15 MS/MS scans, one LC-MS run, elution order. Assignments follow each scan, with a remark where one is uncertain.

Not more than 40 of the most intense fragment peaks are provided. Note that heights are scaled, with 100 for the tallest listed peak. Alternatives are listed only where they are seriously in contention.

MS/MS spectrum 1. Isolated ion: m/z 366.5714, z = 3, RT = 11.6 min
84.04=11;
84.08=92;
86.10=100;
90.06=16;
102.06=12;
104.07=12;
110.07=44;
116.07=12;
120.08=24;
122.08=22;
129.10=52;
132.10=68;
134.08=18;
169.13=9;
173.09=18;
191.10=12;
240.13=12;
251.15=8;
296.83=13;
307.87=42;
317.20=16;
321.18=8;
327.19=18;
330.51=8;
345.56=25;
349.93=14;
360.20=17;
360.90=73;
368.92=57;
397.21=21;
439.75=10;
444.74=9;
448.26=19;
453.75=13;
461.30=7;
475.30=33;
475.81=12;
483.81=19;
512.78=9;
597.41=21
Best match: KEKKQKPVL
Probability correct: 0.60
Not ruled out: none
Assignments:
84.04,imm. E-H2O
84.08,imm. K-NH3
86.10,imm. L/I
102.06,imm. E
132.10,y1
240.13,b2-H2O
360.90,parent-NH3^3
475.30,b8-NH3^2
483.81,b8^2

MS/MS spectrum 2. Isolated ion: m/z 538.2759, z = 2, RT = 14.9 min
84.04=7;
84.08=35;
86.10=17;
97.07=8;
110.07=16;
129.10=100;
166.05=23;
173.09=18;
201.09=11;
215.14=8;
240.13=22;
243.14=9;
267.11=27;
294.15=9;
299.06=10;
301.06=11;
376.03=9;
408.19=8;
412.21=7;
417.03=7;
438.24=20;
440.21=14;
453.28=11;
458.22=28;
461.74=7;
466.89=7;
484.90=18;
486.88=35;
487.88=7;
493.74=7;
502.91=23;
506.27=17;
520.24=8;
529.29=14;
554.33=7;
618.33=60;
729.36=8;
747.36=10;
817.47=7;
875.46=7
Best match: AEKEPINKM(ox)
Probability correct: 0.99
Not ruled out: none
Assignments:
84.04,imm. E-H2O
84.08,imm. K-NH3
86.10,imm. L/I
166.05,y1
173.09,a2
201.09,b2
294.15,y2
408.19,y3
438.24,y7^2
440.21,b4-H2O
458.22,b4
506.27,parent-CH4SO^2
554.33,y5-CH4SO
618.33,y5
729.36,y6-H2O
747.36,y6
875.46,y7

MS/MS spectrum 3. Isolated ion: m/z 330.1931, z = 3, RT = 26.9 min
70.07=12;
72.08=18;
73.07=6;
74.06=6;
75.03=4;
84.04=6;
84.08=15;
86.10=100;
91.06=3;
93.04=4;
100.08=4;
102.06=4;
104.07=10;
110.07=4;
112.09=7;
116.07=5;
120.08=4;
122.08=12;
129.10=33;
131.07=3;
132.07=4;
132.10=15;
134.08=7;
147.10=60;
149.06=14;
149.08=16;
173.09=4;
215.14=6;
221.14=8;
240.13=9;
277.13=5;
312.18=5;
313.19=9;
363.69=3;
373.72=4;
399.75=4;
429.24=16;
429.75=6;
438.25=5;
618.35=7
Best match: LEKADKTAL
Probability correct: 0.98
Not ruled out: none
Assignments:
74.06,imm. T
84.04,imm. E-H2O
84.08,imm. K-NH3
86.10,imm. L/I
102.06,imm. E
132.10,y1
215.14,a2
373.72,y7^2
429.24,b8^2
438.25,y8^2
618.35,y6

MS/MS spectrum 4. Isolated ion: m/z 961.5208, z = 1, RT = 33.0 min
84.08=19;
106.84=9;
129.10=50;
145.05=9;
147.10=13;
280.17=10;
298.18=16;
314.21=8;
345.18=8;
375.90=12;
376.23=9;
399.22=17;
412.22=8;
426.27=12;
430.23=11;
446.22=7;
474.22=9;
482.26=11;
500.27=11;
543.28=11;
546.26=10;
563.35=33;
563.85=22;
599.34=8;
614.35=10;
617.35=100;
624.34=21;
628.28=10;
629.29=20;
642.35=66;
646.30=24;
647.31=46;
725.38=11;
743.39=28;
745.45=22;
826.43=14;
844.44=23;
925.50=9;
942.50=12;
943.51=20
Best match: SEKPTVTTV
Probability correct: 0.99
Not ruled out: none
Assignments:
84.08,imm. K-NH3
280.17,int. PTV-H2O
298.18,int. PTV
345.18,b3
399.22,int. PTVT
426.27,int. KPTV
500.27,int. PTVTT
543.28,b5
599.34,y6-H2O
614.35,a6
617.35,y6
624.34,b6-H2O
642.35,b6
725.38,b7-H2O
743.39,b7
745.45,y7
826.43,b8-H2O
844.44,b8
943.51,parent-H2O

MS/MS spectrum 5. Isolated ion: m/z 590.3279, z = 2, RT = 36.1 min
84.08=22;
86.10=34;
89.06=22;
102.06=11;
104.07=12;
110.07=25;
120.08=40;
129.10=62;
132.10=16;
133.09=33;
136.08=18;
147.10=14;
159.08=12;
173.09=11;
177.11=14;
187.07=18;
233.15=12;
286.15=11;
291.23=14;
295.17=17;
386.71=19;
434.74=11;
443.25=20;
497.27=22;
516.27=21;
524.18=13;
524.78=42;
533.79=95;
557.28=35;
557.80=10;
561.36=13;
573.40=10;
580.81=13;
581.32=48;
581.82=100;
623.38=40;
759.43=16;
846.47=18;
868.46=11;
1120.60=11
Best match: RERDSKLYL
Probability correct: 0.99
Not ruled out: none
Assignments:
84.08,imm. K-NH3
86.10,imm. L/I
102.06,imm. E
132.10,y1
136.08,imm. Y
286.15,b2
295.17,y2
386.71,b6^2
434.74,b7-NH3^2
443.25,b7^2
516.27,b8-NH3^2
524.78,b8^2
557.28,b4
581.32,parent-H2O^2
581.82,parent-NH3^2
623.38,y5
868.46,b7-NH3

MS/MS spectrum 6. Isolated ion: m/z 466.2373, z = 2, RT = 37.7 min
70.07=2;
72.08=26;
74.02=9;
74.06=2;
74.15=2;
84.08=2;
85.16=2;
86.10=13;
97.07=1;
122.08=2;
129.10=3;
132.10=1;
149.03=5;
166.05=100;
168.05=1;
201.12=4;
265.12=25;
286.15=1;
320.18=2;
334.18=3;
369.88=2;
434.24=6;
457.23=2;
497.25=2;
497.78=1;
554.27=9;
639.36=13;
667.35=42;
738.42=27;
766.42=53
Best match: REGPGGLVM(ox)
Probability correct: 0.99
Not ruled out: none
Assignments:
70.07,imm. P
72.08,imm. V
86.10,imm. L/I
166.05,y1
201.12,y2-CH4SO
265.12,y2
286.15,b2
334.18,b7^2
434.24,parent-CH4SO^2
457.23,parent-H2O^2
497.25,b5
554.27,b6
639.36,a7
667.35,b7
738.42,a8
766.42,b8

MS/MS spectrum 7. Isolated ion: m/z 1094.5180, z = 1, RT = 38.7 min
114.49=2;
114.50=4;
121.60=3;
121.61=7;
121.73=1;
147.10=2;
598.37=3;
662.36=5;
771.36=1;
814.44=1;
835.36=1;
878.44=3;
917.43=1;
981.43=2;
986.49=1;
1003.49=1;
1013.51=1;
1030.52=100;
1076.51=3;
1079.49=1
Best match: SETDM(ox)VRQI
Probability correct: 0.90
Not ruled out: none
Assignments:
598.37,y5-CH4SO
662.36,y5
771.36,b7-CH4SO
814.44,y7-CH4SO
835.36,b7
878.44,y7
1030.52,parent-CH4SO
1076.51,parent-H2O

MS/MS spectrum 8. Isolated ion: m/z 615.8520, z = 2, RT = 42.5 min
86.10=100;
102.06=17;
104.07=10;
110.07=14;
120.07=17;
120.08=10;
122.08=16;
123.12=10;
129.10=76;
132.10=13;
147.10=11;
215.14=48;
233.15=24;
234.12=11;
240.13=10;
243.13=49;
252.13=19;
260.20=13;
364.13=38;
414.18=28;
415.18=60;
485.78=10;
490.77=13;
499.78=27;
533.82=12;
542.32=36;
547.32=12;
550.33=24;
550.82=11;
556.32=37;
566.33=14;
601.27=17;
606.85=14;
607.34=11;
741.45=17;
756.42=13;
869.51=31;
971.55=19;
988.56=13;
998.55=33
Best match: LEKKIEQELT
Probability correct: 0.99
Not ruled out: none
Assignments:
86.10,imm. L/I
102.06,y1-H2O
120.07,y1
215.14,a2
233.15,y2
243.13,b2
485.78,y8-H2O^2
490.77,b8-H2O^2
499.78,b8^2
547.32,b9-H2O^2
556.32,b9^2
606.85,parent-H2O^2
607.34,parent-NH3^2
741.45,b6
869.51,b7
988.56,y8
998.55,b8

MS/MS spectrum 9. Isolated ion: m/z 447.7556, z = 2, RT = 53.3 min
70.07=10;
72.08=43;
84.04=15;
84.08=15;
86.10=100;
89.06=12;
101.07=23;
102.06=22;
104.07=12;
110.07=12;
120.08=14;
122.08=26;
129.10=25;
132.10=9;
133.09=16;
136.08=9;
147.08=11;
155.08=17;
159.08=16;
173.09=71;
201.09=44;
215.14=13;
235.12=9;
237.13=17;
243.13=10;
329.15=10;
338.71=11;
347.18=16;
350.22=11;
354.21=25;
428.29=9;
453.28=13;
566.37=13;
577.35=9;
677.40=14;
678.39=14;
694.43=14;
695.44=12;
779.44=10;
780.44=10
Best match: AEQLVHVV
Probability correct: 0.99
Not ruled out: none
Assignments:
72.08,imm. V
84.04,imm. E-H2O
86.10,imm. L/I
101.07,imm. Q
102.06,imm. E
110.07,imm. H
173.09,a2
201.09,b2
237.13,int. VH
329.15,b3
350.22,int. LVH
354.21,y3
453.28,y4
566.37,y5
677.40,y6-NH3
694.43,y6

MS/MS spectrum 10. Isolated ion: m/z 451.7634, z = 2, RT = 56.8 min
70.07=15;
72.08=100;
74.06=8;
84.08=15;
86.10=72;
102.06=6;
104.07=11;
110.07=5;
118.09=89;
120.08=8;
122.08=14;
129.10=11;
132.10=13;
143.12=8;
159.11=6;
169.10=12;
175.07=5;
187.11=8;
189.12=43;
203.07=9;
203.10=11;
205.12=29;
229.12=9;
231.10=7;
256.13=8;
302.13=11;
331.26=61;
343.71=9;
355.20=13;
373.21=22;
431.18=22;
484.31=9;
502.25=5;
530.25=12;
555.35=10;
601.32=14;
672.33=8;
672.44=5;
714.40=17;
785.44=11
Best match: TEKELLAV
Probability correct: 0.95
Not ruled out: none
Assignments:
72.08,imm. V
74.06,a1
84.08,imm. K-NH3
86.10,imm. L/I
102.06,imm. E
118.09,y1
189.12,y2
203.10,a2
231.10,b2
484.31,int. KELL
601.32,b5
672.44,y6
714.40,b6
785.44,b7

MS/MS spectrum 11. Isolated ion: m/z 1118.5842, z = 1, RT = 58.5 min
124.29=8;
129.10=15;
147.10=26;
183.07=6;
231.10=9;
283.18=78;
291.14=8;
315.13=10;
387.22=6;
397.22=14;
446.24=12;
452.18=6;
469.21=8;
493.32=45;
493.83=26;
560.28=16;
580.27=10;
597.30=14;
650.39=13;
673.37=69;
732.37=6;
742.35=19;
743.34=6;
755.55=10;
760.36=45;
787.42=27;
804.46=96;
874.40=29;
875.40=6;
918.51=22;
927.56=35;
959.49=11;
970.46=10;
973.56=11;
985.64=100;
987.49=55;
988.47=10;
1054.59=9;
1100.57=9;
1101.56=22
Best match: AENPGKYNIL
Probability correct: 0.99
Not ruled out: none
Assignments:
283.18,int. PGK
315.13,b3
397.22,int. NPGK
446.24,int. PGKY
452.18,b5-NH3
469.21,b5
560.28,int. PGKYN
580.27,b6-NH3
597.30,b6
650.39,y5
673.37,int. PGKYNI
732.37,a7
742.35,b7-H2O
743.34,b7-NH3
760.36,b7
804.46,y7
874.40,b8
918.51,y8
959.49,a9
970.46,b9-NH3
987.49,b9
1100.57,parent-H2O
1101.56,parent-NH3

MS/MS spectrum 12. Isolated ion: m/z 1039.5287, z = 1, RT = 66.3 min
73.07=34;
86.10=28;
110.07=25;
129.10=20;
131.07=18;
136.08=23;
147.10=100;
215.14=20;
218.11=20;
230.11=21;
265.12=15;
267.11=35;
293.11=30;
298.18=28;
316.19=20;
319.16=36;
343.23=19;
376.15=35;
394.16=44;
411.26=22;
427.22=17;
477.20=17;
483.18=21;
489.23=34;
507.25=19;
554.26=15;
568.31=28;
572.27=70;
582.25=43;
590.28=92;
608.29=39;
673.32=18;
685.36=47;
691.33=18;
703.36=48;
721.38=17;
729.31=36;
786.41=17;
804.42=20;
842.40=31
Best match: YETLTITQA
Probability correct: 0.99
Not ruled out: none
Assignments:
86.10,imm. L/I
136.08,imm. Y
218.11,y2
265.12,a2
293.11,b2
298.18,int. TLT-H2O
316.19,int. TLT
319.16,y3
394.16,b3
489.23,b4-H2O
507.25,b4
590.28,b5-H2O
608.29,b5
703.36,b6-H2O
721.38,b6
804.42,b7-H2O

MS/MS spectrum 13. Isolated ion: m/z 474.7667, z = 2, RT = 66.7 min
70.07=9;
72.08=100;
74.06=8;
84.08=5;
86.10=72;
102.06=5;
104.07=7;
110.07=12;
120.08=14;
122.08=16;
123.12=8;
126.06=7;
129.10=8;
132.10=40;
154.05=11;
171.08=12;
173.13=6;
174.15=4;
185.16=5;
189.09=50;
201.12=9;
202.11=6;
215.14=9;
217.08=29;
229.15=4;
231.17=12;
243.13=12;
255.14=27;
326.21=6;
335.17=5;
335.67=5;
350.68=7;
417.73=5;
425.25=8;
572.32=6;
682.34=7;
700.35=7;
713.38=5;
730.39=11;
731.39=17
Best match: LESSTVTVL
Probability correct: 0.90
Not ruled out: none
Assignments:
72.08,imm. V
74.06,imm. T
86.10,imm. L/I
102.06,imm. E
132.10,y1
171.08,int. ST-H2O
173.13,int. TV-CO
189.09,int. ST
201.12,int. TV
215.14,a2
217.08,int. ES
231.17,y2
243.13,b2
700.35,b7-H2O

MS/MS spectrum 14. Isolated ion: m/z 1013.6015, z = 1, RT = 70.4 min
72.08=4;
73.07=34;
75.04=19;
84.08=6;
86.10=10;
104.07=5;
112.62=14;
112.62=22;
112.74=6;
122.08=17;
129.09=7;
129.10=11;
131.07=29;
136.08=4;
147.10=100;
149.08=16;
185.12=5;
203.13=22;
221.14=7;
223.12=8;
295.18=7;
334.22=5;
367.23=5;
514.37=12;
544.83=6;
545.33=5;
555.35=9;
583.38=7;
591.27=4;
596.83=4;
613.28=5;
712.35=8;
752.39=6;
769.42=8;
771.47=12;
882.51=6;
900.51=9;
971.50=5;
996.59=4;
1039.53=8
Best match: IEQEIRIL
Probability correct: 0.85
Not ruled out: none
Assignments:
86.10,imm. L/I
514.37,y4
752.39,b6-NH3
769.42,b6
771.47,y6
882.51,b7
900.51,y7

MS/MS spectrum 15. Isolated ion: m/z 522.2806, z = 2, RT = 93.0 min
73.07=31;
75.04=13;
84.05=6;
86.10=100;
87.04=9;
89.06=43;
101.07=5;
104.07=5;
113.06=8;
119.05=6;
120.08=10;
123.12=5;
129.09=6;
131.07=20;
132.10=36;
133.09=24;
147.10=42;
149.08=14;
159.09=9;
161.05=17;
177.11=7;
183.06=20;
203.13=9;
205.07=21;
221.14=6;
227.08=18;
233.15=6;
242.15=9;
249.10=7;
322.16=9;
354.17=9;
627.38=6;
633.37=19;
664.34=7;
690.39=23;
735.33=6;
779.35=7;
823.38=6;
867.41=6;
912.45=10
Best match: (pyro)-QELGPRFTL
Probability correct: 0.99
Not ruled out: none
Assignments:
84.05,a1
86.10,imm. L/I
101.07,imm. Q
120.08,imm. F
132.10,y1
233.15,y2
354.17,b3
633.37,y5
664.34,b6
690.39,y6
912.45,b8

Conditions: The sample material stems from Homo sapiens. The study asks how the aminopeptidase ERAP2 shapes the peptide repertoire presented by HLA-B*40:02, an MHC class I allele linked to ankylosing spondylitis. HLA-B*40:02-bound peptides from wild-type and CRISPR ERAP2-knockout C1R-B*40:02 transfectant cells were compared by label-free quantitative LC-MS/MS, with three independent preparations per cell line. Conditions of this sample: strain: HMy2.C1R transfected with HLA-B*40:02; material: B lymphoblastoid cells; extract: HLA class I-bound peptides (W6/32 immunoaffinity, acid elution). Measurement was carried out with no protease digestion. The instrument in this experiment was Q Exactive; ions were fragmented by HCD.